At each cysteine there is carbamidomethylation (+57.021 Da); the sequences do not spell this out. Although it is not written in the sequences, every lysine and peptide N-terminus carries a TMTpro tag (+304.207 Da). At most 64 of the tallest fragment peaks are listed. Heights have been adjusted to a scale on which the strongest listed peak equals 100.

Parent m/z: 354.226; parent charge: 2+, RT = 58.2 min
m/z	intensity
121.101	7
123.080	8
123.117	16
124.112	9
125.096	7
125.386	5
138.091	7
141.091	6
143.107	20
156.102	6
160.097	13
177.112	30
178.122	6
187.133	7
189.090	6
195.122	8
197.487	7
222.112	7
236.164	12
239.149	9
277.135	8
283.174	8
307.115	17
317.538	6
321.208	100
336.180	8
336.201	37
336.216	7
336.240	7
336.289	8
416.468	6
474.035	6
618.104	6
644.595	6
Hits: no confident match

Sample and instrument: The sample derives from Homo sapiens. Sample conditions: run type: fraction series; extract: Fe-NTA phosphopeptide enrichment; fraction: 4. Digestion: trypsin. The spectra come from Orbitrap Ascend, and fragmentation was by HCD.